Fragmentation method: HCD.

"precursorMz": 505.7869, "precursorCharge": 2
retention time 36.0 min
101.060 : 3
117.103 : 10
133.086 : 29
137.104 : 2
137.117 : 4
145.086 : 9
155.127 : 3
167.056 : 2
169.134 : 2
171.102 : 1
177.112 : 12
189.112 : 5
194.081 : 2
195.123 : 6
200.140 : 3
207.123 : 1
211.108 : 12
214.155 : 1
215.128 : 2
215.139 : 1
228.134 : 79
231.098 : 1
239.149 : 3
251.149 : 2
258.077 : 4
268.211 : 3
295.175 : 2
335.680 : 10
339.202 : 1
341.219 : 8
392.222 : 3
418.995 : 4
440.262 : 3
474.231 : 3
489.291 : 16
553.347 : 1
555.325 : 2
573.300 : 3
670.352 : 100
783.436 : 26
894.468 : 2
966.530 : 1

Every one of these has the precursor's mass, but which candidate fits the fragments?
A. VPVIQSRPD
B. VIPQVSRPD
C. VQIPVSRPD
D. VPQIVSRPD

VQIPVSRPD, choice C.

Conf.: 0.99
Assignments:
y6 670.352
b2 228.134
y7 783.436
b2-NH3 211.108
y6²⁺ 335.680
b3 341.219
int(PVSR) 440.262
y7²⁺ 392.222
y5 573.300
a2 200.140
y4 474.231
y8-NH3 894.468
y2 231.098
int(QIP) 339.202